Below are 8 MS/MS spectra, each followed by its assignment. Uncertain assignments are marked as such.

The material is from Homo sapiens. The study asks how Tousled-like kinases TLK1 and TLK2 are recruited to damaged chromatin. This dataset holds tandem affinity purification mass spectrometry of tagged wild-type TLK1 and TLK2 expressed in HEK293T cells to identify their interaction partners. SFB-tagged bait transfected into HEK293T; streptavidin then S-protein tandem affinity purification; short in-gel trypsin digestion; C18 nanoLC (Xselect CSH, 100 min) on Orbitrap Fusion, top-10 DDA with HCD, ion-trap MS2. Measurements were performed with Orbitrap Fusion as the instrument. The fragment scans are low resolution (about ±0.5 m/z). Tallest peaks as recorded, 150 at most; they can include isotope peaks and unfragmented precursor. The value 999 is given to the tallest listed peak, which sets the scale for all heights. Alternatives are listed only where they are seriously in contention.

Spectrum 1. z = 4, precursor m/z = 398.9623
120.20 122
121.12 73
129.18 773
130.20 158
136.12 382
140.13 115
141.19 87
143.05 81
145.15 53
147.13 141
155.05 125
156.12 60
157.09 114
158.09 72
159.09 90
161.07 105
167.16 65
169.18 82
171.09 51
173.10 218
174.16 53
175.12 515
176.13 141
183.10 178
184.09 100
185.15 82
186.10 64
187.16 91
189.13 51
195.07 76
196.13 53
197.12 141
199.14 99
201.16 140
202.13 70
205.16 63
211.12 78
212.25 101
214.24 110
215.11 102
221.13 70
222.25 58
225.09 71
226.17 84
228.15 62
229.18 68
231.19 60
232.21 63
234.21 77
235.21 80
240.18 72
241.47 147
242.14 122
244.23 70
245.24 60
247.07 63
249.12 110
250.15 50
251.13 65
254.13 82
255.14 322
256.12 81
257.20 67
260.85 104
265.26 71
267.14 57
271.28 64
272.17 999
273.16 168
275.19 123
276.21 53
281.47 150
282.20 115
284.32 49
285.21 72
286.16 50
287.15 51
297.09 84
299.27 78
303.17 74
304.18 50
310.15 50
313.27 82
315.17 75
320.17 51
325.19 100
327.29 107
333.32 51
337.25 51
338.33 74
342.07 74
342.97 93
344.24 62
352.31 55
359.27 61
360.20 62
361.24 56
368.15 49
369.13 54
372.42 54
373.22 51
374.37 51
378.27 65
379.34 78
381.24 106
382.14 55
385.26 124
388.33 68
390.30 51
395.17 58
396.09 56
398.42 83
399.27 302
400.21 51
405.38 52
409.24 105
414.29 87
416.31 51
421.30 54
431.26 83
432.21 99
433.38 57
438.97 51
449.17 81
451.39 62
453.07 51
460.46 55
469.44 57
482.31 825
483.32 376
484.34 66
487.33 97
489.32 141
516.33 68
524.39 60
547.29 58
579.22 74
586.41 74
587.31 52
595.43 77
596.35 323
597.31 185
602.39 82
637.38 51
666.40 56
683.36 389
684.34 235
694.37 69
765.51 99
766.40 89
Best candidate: RTKANGTVQVVS(ph)PR
P(correct): 50%
Next best: EYRIHKELDHPR 15%
More than one peptide fits the precursor and some of the fragments.
Ion assignments for the first candidate:
mz,ion
129.18,a1
157.09,y1-H2O
175.12,y1
254.13,y2-H2O
272.17,y2
637.38,y5
765.51,y6

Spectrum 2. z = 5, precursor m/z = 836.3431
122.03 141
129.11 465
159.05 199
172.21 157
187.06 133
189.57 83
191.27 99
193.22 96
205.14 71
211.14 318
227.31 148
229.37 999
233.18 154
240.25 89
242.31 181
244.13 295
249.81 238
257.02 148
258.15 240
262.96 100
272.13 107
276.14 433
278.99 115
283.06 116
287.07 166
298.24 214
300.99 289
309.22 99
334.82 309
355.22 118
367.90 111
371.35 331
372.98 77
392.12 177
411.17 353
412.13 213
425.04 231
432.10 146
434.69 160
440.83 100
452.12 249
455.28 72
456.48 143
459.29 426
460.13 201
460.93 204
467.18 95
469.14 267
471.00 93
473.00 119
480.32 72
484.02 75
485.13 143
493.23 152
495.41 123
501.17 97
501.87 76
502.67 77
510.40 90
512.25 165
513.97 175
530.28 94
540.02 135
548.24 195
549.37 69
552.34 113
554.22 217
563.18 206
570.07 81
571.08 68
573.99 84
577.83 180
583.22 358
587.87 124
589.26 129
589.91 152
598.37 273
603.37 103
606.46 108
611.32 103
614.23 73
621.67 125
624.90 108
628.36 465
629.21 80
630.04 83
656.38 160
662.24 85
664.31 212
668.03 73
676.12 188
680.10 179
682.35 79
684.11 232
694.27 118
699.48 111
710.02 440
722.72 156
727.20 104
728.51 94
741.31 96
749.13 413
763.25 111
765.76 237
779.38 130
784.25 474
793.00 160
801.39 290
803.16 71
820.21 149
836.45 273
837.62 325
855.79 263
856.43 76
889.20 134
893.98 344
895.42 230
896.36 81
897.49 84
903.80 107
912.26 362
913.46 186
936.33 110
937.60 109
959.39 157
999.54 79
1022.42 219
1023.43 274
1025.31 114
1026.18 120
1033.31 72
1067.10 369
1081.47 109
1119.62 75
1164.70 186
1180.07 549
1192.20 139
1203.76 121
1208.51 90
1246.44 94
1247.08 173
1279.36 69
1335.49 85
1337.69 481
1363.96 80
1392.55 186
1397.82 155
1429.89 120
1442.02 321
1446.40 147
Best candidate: unknown

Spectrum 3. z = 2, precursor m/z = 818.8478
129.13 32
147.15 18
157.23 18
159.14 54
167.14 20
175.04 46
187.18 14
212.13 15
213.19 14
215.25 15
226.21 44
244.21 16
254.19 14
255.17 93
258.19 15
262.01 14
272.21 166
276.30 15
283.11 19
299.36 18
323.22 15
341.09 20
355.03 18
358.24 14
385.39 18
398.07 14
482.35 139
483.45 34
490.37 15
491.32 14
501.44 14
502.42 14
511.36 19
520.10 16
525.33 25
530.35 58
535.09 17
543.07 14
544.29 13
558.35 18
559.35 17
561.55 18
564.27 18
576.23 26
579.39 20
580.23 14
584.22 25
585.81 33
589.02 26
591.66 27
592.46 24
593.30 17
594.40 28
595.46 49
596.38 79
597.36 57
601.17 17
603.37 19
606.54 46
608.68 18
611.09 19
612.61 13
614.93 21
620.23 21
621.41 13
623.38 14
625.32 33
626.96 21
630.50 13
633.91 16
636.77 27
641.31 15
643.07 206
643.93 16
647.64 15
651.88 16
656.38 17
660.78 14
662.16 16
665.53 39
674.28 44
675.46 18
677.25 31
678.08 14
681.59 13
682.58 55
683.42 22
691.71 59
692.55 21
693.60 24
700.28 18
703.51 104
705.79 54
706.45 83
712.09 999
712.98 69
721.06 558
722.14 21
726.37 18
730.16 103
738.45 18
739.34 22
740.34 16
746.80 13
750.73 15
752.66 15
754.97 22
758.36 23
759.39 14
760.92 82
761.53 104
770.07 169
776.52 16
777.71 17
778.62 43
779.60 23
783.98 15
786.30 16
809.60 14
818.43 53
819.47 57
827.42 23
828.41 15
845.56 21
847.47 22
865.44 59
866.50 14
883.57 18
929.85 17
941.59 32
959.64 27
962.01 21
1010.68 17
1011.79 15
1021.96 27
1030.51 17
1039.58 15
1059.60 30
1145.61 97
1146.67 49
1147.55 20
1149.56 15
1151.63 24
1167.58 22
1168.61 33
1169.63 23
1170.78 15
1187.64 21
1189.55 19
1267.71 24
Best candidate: unknown

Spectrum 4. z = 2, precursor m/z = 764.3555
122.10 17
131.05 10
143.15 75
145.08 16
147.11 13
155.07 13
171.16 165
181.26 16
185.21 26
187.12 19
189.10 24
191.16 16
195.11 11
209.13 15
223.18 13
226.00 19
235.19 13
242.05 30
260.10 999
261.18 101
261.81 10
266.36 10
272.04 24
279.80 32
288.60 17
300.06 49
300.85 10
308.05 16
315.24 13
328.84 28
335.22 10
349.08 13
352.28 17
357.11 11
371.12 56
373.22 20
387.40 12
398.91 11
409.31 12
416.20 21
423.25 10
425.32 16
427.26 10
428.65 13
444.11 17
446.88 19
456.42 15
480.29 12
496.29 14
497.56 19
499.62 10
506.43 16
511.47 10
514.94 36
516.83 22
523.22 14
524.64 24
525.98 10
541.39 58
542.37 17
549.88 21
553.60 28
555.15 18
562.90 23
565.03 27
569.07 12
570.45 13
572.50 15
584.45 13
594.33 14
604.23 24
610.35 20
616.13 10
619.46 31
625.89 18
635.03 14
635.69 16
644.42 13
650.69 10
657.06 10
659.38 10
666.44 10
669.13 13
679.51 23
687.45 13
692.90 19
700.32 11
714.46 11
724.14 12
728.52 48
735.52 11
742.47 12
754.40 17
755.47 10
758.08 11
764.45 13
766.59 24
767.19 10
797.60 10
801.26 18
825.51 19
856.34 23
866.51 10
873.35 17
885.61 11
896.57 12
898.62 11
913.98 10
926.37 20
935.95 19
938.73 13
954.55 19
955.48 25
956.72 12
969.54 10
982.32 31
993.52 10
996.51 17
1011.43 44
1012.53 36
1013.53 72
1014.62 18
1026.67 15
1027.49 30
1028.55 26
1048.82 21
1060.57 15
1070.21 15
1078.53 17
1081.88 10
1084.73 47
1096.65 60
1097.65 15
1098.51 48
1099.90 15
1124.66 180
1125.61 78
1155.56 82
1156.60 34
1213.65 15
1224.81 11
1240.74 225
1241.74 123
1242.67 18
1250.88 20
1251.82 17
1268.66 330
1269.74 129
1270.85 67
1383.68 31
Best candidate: YS(ph)ALNVQHQM(ox)LK
P(correct): 35%
Ion assignments:
mz,ion
260.10,y2
856.34,b7
1013.53,y8
1014.62,y8 M+1
1268.66,b10
1269.74,b10 M+1

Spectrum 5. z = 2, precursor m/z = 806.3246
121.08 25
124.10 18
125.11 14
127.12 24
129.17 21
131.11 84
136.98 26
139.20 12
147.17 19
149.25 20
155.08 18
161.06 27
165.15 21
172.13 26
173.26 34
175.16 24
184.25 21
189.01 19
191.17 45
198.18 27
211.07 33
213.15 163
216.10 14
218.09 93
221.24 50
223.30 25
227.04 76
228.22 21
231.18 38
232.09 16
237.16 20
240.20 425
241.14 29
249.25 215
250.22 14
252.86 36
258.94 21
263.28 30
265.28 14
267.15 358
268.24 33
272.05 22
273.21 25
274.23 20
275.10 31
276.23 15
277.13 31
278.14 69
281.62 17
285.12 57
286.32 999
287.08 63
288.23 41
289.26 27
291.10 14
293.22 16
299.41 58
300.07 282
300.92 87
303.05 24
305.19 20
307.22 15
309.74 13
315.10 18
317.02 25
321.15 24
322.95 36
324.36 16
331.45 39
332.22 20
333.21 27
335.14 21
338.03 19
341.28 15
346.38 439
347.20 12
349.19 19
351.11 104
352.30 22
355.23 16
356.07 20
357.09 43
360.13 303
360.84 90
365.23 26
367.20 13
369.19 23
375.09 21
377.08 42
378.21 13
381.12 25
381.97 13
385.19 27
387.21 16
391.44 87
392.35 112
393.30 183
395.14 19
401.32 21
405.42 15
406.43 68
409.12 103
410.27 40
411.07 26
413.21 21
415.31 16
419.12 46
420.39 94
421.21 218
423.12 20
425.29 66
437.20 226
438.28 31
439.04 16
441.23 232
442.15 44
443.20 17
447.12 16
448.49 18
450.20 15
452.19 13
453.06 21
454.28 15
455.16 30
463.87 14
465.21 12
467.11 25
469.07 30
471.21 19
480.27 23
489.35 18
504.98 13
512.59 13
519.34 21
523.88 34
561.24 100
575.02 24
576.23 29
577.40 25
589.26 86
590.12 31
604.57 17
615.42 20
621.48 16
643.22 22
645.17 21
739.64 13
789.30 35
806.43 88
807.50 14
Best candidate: unassigned

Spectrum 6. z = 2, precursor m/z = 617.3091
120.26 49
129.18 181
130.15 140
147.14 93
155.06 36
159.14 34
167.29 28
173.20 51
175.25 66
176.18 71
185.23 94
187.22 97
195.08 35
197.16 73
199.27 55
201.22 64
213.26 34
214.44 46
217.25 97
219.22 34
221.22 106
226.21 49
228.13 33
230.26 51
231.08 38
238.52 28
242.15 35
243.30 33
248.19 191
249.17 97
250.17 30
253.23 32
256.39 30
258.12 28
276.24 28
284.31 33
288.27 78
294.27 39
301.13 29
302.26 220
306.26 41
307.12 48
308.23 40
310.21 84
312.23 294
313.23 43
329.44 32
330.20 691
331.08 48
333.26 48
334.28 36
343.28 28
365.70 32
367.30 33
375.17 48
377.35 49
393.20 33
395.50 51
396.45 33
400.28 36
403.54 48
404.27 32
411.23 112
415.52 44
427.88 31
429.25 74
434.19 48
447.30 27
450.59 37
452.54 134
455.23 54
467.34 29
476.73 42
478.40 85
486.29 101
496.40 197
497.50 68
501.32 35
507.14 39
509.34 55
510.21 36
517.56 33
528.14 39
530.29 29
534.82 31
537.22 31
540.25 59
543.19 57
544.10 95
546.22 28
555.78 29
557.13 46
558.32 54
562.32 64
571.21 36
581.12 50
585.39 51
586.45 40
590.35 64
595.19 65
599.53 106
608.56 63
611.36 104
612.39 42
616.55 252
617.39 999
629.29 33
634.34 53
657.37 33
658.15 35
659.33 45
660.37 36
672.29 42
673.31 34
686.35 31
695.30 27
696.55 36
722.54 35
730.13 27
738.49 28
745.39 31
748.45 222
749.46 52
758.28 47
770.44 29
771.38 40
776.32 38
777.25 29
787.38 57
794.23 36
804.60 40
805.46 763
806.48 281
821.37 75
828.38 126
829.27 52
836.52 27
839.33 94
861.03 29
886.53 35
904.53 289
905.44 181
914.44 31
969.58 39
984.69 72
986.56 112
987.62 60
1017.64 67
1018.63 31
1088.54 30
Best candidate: HRTQPKGT(ph)TK
P(correct): 75%
Next best: HRT(ph)QPKGTTK 20%; HRTQPKGTT(ph)K 5%
The fragments leave the site open.
Ion assignments for the first candidate:
mz,ion
129.18,y1-H2O
147.14,y1
248.19,y2
276.24,b2-H2O
294.27,b2
367.30,a3
411.23,y3-H2O or y7-H2O++
429.25,y3
486.29,y4
608.56,parent-H2O++
748.45,b6
749.46,b6 M+1
805.46,b7
806.48,b7 M+1
821.37,y7-H2O
839.33,y7
986.56,b8
987.62,b8 M+1

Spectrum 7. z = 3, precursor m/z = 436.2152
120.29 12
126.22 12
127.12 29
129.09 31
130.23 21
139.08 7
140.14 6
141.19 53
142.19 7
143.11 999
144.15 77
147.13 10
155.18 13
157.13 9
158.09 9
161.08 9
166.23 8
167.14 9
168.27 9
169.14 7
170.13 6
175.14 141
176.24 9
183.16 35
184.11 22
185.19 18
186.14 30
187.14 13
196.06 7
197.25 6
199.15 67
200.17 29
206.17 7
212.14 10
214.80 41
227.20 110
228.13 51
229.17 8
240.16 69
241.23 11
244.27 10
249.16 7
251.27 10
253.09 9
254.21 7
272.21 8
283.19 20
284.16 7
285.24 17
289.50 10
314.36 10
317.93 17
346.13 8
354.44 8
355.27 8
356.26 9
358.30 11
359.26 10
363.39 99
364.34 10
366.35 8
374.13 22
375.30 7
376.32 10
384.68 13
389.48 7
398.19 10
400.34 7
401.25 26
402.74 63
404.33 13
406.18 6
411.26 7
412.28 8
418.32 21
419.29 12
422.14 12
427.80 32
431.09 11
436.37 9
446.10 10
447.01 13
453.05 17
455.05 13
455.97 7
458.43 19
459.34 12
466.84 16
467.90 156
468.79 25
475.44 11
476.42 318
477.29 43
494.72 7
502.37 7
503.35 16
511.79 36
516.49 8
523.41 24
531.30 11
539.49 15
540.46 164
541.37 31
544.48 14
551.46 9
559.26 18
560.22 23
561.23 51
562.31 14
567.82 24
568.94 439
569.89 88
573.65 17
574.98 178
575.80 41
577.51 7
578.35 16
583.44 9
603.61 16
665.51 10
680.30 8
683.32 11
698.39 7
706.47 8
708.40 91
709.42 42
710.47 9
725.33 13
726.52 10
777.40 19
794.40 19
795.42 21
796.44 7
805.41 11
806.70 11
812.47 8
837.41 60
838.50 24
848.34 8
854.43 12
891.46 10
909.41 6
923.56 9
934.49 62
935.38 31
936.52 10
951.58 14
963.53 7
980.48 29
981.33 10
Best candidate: QRAPQVGT(ph)LAW
P(correct): 95%
Modifications: phosphorylation on T8
Molecular formula: C55H88N17O18P
Monoisotopic mass: 1305.6231 Da
Order not shown by the fragments: Q1-R2, Q5-W11
Ion assignments:
mz,ion
143.11,b2++
227.20,b4++
476.42,y8++
708.40,y6-H2O
709.42,y6-H2O M+1

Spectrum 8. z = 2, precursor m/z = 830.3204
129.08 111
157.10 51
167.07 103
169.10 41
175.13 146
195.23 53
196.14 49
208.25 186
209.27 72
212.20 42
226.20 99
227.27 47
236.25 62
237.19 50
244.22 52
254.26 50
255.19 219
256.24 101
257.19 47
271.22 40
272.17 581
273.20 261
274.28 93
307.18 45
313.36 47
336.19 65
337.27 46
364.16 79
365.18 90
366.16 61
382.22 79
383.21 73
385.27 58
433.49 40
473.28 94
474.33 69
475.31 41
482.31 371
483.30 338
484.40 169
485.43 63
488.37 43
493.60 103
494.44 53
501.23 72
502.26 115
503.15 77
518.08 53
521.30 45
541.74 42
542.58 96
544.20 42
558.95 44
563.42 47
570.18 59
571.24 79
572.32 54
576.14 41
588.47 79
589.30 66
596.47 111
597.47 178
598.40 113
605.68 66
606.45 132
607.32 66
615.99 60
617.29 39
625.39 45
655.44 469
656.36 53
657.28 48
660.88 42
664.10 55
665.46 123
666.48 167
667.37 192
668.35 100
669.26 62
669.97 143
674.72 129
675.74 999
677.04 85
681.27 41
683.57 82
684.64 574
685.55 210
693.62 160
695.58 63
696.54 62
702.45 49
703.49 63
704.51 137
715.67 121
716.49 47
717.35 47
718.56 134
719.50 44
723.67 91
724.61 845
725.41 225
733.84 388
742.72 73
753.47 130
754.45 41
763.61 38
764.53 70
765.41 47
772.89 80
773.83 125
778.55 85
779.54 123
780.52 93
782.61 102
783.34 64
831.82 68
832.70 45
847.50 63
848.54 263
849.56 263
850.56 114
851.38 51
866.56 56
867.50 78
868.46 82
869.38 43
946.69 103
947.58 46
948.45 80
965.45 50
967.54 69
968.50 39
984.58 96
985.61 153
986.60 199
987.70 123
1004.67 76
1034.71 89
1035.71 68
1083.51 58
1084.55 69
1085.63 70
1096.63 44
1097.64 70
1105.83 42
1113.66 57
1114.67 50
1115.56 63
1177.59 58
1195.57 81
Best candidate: S(ph)S(ph)PQHS(ph)LSNPLPR
P(correct): 65%
Next best: SS(ph)PQHS(ph)LS(ph)NPLPR 15%; S(ph)S(ph)PQHSLS(ph)NPLPR 15%
The fragments leave the site open.
Protein's organism: Homo sapiens
Ion assignments for the first candidate:
mz,ion
157.10,y1-H2O
175.13,y1
255.19,y2-NH3
272.17,y2
385.27,y3
482.31,y4
596.47,y5
665.46,y6-H2O
683.57,y6
778.55,y7-H2O
1083.51,y9-NH3